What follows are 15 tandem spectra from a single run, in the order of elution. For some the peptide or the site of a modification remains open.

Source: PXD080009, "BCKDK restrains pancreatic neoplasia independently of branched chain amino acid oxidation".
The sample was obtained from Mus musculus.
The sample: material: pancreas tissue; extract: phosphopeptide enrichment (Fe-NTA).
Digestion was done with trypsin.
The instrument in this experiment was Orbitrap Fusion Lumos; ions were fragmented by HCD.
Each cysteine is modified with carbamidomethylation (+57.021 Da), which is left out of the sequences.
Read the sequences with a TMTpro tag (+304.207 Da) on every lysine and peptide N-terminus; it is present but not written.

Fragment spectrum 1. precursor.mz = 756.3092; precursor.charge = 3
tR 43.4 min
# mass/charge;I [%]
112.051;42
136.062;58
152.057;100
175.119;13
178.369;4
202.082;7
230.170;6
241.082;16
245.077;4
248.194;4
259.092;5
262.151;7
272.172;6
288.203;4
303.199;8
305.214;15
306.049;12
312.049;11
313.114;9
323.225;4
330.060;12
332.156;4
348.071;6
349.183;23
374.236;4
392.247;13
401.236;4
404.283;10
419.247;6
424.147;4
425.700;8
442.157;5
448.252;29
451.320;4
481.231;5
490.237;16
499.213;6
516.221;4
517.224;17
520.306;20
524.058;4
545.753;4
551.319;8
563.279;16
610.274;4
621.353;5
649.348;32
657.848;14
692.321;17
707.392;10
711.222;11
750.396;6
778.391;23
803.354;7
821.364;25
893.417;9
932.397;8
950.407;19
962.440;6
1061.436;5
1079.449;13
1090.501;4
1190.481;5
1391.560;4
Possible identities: {"SQEEDS(+79.97)QEEEEDVSSR": "very strong"}
Mass error: -1.1 ppm
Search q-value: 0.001
Protein's organism: Mus musculus
Neutral mass: 2265.906 Da
Specificity: one end was not made by the enzyme
Annotation:
ion	m/z
b3	649.348
y4	448.252
y7	821.364
y3	349.183
b4	778.391
b2	520.306
y8	950.407
y6	692.321
y5	563.279
tag ion	305.214
y9	1079.449
y1	175.119
b1	392.247
b5	893.417
y8-H2O	932.397
y2	262.151
y7-H2O	803.354
a4	750.396
b6-H3PO4	962.440
a3	621.353
y9-H2O	1061.436
y10-NH3	1190.481
y12-H3PO4	1391.560
b7-H3PO4	1090.501
y3-NH3	332.156

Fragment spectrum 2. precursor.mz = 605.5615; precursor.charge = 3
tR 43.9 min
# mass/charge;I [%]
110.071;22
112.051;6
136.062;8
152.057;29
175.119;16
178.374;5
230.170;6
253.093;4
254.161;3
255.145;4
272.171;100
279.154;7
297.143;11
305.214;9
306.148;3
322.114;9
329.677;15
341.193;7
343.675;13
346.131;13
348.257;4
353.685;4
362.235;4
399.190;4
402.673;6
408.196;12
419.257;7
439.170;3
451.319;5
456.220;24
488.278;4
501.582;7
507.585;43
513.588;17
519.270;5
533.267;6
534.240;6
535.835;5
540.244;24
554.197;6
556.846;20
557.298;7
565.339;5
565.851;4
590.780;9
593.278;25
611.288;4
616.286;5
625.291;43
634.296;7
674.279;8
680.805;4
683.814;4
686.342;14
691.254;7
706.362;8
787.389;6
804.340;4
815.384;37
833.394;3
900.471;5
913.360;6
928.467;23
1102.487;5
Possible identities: {"GGS(+79.97)S(+79.97)EELHDS(+79.97)PR": "very strong"}
Mass error: -1.1 ppm
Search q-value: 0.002
Protein's organism: Mus musculus
Neutral mass: 1813.663 Da
Annotation:
ion	m/z
y2	272.171
y5-H3PO4	593.278
y4-H3PO4	456.220
imm. H	110.071
y1	175.119
y5++	346.131
y5-H3PO4++	297.143
tag ion	305.214
y6-H3PO4	706.362
y5	691.254
b2	419.257
y3-H3PO4	341.193
y6++	402.673
y4	554.197
b6-H3PO4	913.360
y2-NH3	255.145
y6-H3PO4++	353.685
b1	362.235
b3-H3PO4	488.278
y6	804.340
y2-H2O	254.161
y3	439.170

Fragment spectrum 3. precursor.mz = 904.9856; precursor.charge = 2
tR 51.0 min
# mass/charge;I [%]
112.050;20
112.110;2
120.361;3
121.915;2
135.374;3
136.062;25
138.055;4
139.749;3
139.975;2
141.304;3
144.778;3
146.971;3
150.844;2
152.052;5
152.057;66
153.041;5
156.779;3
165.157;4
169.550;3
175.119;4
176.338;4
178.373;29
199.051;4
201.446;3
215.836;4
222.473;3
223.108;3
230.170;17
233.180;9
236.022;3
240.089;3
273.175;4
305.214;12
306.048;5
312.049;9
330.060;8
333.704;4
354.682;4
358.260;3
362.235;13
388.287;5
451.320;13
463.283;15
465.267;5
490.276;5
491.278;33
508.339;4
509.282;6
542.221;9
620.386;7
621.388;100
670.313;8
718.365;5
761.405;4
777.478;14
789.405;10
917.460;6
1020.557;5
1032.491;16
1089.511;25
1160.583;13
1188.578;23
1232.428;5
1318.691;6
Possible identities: {"GEP(+15.99)GGAGADGVP(+15.99)GK": "moderate"}
Neutral mass: 1807.957 Da
Annotation:
ion	m/z
y3	621.388
b2	491.278
b10	1089.511
b11	1188.578
b9	1032.491
a2	463.283
y5	777.478
b1	362.235
a11	1160.583
y1	451.320
tag ion	305.214
b6	789.405
y12	1318.691
b8	917.460
b5	718.365
y8	1020.557
y2	508.339
a6	761.405

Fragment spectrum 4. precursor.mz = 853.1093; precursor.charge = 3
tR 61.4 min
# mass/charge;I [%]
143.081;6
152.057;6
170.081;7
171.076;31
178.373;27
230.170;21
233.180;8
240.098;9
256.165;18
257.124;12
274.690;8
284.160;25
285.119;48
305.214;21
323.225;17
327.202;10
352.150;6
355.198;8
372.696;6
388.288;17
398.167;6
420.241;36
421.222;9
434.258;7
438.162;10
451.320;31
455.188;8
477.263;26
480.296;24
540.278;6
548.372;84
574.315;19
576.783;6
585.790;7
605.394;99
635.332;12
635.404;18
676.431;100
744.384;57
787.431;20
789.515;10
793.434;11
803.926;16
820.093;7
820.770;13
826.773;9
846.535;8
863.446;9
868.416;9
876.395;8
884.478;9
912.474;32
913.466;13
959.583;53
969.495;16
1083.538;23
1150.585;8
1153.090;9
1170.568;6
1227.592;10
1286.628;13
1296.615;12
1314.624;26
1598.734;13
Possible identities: {"DGPP(+15.99)GPAGNSGSP(+15.99)GNP(+15.99)GIAGPK": "moderate"}
Neutral mass: 2556.306 Da
Annotation:
ion	m/z
y4	676.431
y3	605.394
y2	548.372
b5	744.384
y7	959.583
int P(+15.99)GN	285.119
b1	420.241
b7	912.474
int P(+15.99)G	171.076
y1	451.320
b12	1314.624
b2	477.263
int P(+15.99)GI	284.160
y7++	480.296
b9	1083.538
tag ion	305.214
b3	574.315
b8	969.495
a12	1286.628
b15	1598.734
b12-H2O	1296.615
y5	789.515
b11	1227.592
a7	884.478
int P(+15.99)GIA	355.198
y6	846.535
int P(+15.99)GNP(+15.99)G	455.188
y2++	274.690
b10	1170.568
int P(+15.99)G-CO	143.081
int P(+15.99)GNP(+15.99)	398.167

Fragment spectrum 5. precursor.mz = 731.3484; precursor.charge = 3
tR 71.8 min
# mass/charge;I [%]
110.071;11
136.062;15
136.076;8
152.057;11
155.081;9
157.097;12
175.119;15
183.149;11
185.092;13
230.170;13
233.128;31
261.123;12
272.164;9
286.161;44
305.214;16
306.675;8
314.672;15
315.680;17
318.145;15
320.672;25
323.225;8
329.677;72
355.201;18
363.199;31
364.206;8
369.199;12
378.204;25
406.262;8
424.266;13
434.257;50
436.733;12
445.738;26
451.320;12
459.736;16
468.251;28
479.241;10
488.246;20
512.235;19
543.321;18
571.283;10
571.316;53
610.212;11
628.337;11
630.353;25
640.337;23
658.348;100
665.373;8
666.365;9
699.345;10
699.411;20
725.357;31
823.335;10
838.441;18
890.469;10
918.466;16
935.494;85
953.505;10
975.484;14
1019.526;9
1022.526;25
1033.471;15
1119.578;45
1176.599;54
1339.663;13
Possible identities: {"EHSPYGPSPLGRPPS(+79.97)ET": "moderate", "EHSPYGPSPLGRPPSET(+79.97)": "very weak"}
Protein's organism: Mus musculus
Neutral mass: 2191.023 Da
Annotation under the best match:
ion	m/z
b3	658.348
y9-H3PO4	935.494
b3++	329.677
y12-H3PO4	1176.599
b2	571.316
b1	434.257
y11-H3PO4	1119.578
b2++	286.161
int PY-CO	233.128
y9-H3PO4++	468.251
b4++	378.204
b3-H2O++	320.672
y10-H3PO4	1022.526
a3	630.353
b3-H2O	640.337
b6++	488.246
y5-H3PO4	512.235
y8-H3PO4	838.441
a2	543.321
b5++	459.736
b5	918.466
tag ion	305.214
int PYG	318.145
y9	1033.471
b6	975.484
int SP	185.092
int PLGR	424.266
y13-H3PO4	1339.663
b4-H2O++	369.199
int PY	261.123
int SP-CO	157.097
y5	610.212
imm. H	110.071
y7	823.335
b6-H2O++	479.241
b8-H2O++	571.283
a5	890.469
int GP	155.081
imm. Y	136.076
a1	406.262

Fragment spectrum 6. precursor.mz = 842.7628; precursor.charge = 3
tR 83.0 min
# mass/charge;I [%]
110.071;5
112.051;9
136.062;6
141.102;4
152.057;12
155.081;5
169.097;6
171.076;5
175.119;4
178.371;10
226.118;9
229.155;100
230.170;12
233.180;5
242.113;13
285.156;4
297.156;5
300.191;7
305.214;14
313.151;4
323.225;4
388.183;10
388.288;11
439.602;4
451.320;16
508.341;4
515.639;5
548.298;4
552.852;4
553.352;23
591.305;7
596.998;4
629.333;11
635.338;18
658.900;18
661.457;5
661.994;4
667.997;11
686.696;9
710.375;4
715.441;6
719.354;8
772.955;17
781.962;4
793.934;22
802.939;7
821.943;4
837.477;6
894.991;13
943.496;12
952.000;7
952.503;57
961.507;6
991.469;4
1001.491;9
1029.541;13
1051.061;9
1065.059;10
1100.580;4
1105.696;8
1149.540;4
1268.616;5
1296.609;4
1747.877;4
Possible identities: {"RKPDQT(+79.97)LDEDDPGAAPL": "very strong"}
Mass error: +0.2 ppm
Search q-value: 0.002
Protein's organism: Mus musculus
Neutral mass: 2525.267 Da
Specificity: one end was not made by the enzyme
Annotation:
ion	m/z
y2	229.155
b11-H3PO4++	952.503
b4++	553.352
b6-H3PO4++	658.900
b8-H3PO4++	772.955
tag ion	305.214
b10-H3PO4++	894.991
b13-H3PO4++	1029.541
b14-H3PO4++	1065.059
b11++	1001.491
int PGA	226.118
b4	1105.696
y3	300.191
int AP	169.097
b7-H3PO4++	715.441
b9-H3PO4++	837.477
int PG	155.081
int PGAA	297.156
int AP-CO	141.102
b15-H3PO4++	1100.580
b8++	821.943

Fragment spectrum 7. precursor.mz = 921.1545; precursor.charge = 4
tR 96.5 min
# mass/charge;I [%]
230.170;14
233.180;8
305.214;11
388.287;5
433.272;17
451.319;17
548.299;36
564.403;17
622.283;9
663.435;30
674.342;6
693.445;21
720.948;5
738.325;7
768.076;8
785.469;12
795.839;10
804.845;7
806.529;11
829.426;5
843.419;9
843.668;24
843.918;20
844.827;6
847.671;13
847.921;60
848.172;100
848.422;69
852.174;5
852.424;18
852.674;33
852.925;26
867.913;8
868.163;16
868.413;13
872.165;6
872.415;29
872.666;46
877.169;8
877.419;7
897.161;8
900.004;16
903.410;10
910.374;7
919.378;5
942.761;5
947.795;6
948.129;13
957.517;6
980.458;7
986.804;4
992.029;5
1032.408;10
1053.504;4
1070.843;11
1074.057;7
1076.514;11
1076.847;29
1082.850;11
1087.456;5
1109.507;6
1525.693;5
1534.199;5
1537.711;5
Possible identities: {"QNGSNDS(+79.97)DRY(+79.97)S(+79.97)DNDEDSKIELK": "moderate", "QNGS(+79.97)NDS(+79.97)DRYS(+79.97)DNDEDSKIELK": "very weak"}
Protein's organism: Mus musculus
Neutral mass: 3680.589 Da
Annotation under the best match:
ion	m/z
y6++	663.435
y3	693.445
y1	451.319
b1	433.272
y2	564.403
y10++	900.004
y8++	785.469
tag ion	305.214
y4	806.529
b6-NH3	903.410
y11++	957.517
b4-NH3	674.342
y7++	720.948
y12-H3PO4++	992.029

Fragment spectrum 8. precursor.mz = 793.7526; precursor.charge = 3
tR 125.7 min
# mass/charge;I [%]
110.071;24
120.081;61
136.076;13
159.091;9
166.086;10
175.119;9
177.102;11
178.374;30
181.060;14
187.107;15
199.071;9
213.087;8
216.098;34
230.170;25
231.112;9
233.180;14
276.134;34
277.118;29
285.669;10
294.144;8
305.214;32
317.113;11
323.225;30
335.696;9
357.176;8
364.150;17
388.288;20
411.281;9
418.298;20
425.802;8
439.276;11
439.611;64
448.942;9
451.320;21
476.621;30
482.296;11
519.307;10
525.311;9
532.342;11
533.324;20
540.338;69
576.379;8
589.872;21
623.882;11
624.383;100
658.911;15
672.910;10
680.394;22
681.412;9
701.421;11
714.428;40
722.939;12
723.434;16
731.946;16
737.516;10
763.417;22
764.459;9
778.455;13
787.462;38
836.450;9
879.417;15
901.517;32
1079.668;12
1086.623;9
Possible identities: {"KLGGDVS(+79.97)PTQIDVSQF": "very strong"}
Mass error: -0.8 ppm
Protein's organism: Mus musculus
Neutral mass: 2378.236 Da
Specificity: one end was not made by the enzyme
Annotation:
ion	m/z
b7-H3PO4++	624.383
b5++	540.338
imm. F	120.081
b10-H3PO4++	787.462
y2-H2O	276.134
tag ion	305.214
b12-H3PO4++	901.517
y2-NH3	277.118
b9-H2O++	763.417
b6++	589.872
y3-NH3	364.150
b9-H3PO4++	723.434
b5	1079.668
b1	737.516
y1	166.086
b8-H3PO4++	672.910
b10++	836.450
y2	294.144
b2++	425.802
int QID	357.176

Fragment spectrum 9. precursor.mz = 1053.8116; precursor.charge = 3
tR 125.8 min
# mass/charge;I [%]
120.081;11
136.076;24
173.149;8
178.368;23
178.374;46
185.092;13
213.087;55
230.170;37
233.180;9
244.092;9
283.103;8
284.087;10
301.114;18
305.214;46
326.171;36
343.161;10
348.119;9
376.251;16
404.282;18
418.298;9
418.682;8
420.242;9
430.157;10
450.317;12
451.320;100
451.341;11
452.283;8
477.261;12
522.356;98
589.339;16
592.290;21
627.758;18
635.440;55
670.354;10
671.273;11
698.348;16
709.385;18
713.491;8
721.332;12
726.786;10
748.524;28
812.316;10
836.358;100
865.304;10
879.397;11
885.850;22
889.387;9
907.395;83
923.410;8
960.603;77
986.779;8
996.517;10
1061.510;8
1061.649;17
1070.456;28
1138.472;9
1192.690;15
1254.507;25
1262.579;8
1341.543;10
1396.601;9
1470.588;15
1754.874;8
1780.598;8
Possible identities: {"GDDEDAYS(+79.97)DSEGNEVMTPDILAK": "strong"}
Mass error: -0.2 ppm
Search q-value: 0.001
Neutral mass: 3158.413 Da
Specificity: one end was not made by the enzyme
Annotation:
ion	m/z
b5	836.358
y1	451.320
y2	522.356
b6	907.395
y6	960.603
y3	635.440
int PD	213.087
tag ion	305.214
int PDI	326.171
b7	1070.456
y4	748.524
b9-H3PO4	1254.507
imm. Y	136.076
b3	592.290
int EGN	301.114
y7	1061.649
y8	1192.690
b11-H3PO4	1470.588
int PD-CO	185.092
b2	477.261
b4	721.332
a6	879.397
int EGNE	430.157
b10-H3PO4	1341.543
int NEV	343.161
int NE	244.092
b6-H2O	889.387
int EGN-H2O	283.103

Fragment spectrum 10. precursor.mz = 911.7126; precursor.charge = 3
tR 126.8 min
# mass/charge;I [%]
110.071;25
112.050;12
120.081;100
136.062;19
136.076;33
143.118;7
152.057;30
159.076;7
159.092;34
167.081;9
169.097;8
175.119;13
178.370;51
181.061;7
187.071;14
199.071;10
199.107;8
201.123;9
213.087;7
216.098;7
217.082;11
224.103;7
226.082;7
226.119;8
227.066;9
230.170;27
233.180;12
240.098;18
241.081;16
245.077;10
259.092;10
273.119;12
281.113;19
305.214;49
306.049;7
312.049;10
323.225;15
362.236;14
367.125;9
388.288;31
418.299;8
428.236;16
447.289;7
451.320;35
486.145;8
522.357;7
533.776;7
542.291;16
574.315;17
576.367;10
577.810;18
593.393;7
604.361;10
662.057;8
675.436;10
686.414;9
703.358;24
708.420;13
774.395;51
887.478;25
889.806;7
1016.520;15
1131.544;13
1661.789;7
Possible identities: {"GPDEAIEDGEEGS(+79.97)EDDAEWVVT": "strong"}
Mass error: -1.0 ppm
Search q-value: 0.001
Protein's organism: Mus musculus
Neutral mass: 2732.116 Da
Specificity: one end was not made by the enzyme
Annotation:
ion	m/z
b5	774.395
tag ion	305.214
imm. W	159.092
b6	887.478
b4	703.358
b3	574.315
b7	1016.520
b1	362.236
b8	1131.544
y2-H2O	201.123

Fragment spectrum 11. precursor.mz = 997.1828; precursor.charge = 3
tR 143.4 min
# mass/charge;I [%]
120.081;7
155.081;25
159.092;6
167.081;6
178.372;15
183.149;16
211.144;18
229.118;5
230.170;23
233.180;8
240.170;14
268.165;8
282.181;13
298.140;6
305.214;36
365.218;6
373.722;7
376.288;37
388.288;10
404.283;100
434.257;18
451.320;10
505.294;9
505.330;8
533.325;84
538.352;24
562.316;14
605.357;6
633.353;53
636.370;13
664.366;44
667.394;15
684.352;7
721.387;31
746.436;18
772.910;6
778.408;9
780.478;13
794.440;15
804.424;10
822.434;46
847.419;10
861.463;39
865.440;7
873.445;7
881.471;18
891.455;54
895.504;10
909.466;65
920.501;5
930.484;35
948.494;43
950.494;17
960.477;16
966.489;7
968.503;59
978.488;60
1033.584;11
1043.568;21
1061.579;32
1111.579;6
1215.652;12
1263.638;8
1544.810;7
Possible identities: {"EAGALDSLPGIPLATS(+79.97)SEDLEKS as its M+1 isotope": "weak", "EAGALDSLPGIPLAT(+79.97)SSEDLEKS as its M+1 isotope": "very weak", "EAGALDSLPGIPLATSS(+79.97)EDLEKS as its M+1 isotope": "very weak"}
Protein's organism: Mus musculus
Neutral mass: 2988.527 Da (M+1 peak)
Annotation under the best match:
ion	m/z
b4	633.353
b7	948.494
b6	861.463
tag ion	305.214
b7-H2O	930.484
b8	1061.579
y2	538.352
b8-H2O	1043.568
b1	434.257
b5	746.436
y3	667.394
b3	562.316
int PLA	282.181
y4	780.478
b10	1215.652
a8	1033.584
y5	895.504
b2	505.294
int LPG	268.165
a4	605.357
int PGIP	365.218
y7	1111.579
a7	920.501

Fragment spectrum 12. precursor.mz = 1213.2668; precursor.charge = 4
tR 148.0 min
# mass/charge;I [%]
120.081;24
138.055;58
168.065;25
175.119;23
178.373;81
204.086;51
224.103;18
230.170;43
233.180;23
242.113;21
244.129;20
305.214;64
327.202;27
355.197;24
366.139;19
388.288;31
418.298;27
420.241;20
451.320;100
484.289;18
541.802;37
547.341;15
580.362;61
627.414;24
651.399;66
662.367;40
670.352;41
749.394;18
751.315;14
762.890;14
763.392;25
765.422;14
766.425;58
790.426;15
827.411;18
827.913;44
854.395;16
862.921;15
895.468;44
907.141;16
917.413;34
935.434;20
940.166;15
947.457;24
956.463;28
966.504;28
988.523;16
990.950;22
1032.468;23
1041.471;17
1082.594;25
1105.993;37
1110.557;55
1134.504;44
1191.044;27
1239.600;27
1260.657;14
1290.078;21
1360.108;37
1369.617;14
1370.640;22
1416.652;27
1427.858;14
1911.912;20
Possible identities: {"LEDQMQEDREEGS(+79.97)FTEGLS(+79.97)EAS(+79.97)LPSGLMEGSAEDAEK": "weak", "LEDQMQEDREEGS(+79.97)FTEGLSEAS(+79.97)LPS(+79.97)GLMEGSAEDAEK": "very weak", "LEDQMQEDREEGS(+79.97)FTEGLS(+79.97)EASLPS(+79.97)GLMEGSAEDAEK": "very weak"}
Protein's organism: Mus musculus
Neutral mass: 4849.038 Da
Annotation under the best match:
ion	m/z
y1	451.320
y3	651.399
tag ion	305.214
y2	580.362
y4	766.425
y8	1110.557
y5	895.468
b17-H3PO4++	1134.504
b3	662.367
b16-H3PO4++	1105.993
b13-H3PO4++	917.413
y6	966.504
y9	1239.600
b1	418.298
b18-H3PO4++	1191.044
int LPSG	355.197
imm. F	120.081
y10	1370.640
b14-H3PO4++	990.950
int PSG	242.113
int PSG-H2O	224.103
y4-NH3	749.394
b15-H3PO4++	1041.471
b11++	854.395
b2	547.341
y14++	862.921
b4	790.426

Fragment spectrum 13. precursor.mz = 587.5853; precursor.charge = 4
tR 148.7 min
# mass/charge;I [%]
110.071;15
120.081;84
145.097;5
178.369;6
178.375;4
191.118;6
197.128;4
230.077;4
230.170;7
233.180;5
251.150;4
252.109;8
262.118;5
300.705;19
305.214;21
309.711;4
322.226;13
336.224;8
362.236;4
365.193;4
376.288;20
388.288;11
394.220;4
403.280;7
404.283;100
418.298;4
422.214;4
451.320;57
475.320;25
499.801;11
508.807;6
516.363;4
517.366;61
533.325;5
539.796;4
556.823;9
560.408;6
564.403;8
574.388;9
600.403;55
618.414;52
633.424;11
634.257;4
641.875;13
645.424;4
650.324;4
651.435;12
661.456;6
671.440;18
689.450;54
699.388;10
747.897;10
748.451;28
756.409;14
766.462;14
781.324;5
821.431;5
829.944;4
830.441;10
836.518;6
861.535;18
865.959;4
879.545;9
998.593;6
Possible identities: no confident match
Neutral mass: 2346.312 Da

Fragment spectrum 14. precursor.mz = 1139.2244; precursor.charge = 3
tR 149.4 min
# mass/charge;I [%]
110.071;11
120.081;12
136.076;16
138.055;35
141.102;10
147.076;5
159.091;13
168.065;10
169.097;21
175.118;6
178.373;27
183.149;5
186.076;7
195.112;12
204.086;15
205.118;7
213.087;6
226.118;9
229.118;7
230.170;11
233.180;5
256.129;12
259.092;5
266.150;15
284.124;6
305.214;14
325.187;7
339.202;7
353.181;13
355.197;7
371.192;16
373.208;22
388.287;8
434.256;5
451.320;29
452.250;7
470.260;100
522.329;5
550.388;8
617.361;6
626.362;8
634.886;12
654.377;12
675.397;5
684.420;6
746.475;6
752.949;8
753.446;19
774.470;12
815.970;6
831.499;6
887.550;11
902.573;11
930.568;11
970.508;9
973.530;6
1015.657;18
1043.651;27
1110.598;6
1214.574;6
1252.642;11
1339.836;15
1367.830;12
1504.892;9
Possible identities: {"RELAGVLPQVHGS(+79.97)WESLNEDWSAPPASV": "strong"}
Mass error: -1.7 ppm
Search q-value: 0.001
Protein's organism: Mus musculus
Neutral mass: 3414.651 Da
Specificity: one end was not made by the enzyme
Annotation:
ion	m/z
y5	470.260
b7	1043.651
y4	373.208
a7	1015.657
int ELAG	371.192
a10	1339.836
int APP	266.150
tag ion	305.214
imm. W	159.091
int SAPP	353.181
b9++	634.886
b10	1367.830
int SAP	256.129
b20-H3PO4++	1252.642
a6	902.573
b6	930.568
imm. H	110.071
b11	1504.892
b11++	752.949
y2	205.118
y5-H2O	452.250
int LPQ	339.202
int PQV	325.187
y4-H2O	355.197
b15-H3PO4++	973.530
b10++	684.420
b5	831.499
b13-H3PO4++	815.970
b7++	522.329

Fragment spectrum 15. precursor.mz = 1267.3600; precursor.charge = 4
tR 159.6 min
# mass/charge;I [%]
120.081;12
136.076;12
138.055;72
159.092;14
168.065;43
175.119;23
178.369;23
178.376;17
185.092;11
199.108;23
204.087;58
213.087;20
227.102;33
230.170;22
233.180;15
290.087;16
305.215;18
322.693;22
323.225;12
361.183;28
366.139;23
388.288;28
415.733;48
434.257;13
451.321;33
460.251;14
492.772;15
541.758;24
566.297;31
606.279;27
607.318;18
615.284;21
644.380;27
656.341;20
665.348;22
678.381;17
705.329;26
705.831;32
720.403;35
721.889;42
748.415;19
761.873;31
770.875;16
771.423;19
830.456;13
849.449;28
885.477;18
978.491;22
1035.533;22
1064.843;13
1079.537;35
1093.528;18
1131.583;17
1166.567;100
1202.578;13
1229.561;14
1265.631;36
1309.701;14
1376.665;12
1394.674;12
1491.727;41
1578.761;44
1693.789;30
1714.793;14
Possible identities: {"RNS(+79.97)WATEPTLVLDTEAKDEPDWEDSPEVSTEELFVGER as its M+1 isotope": "very strong"}
Protein's organism: Mus musculus
Neutral mass: 5065.411 Da (M+1 peak)
Annotation:
ion	m/z
y10	1166.567
b4-H3PO4++	415.733
y14	1578.761
b10-H3PO4++	721.889
y13	1491.727
y11	1265.631
y6	720.403
y9	1079.537
int EP	227.102
b9-H2O++ isotope	705.831
b7-H3PO4++	566.297
b10-H2O++	761.873
y15	1693.789
y7	849.449
y3	361.183
b3-H3PO4	644.380
b7-H2O++	606.279
b9-H2O++	705.329
b6-H2O++	541.758
y1	175.119
int PT	199.108
b9-H3PO4++	665.348
y8	978.491
b3-H3PO4++	322.693
b7++	615.284
int PD	213.087
b11-H3PO4++	771.423
int EAKD	748.415
b13-H3PO4++	885.477
tag ion	305.215
y5	607.318
b7-H3PO4	1131.583
b10++	770.875
b7	1229.561
y4	460.251
imm. W	159.092
b18-H3PO4++	1309.701
b4-H3PO4	830.456
y12-H2O	1376.665
y12	1394.674
imm. F	120.081
int SP	185.092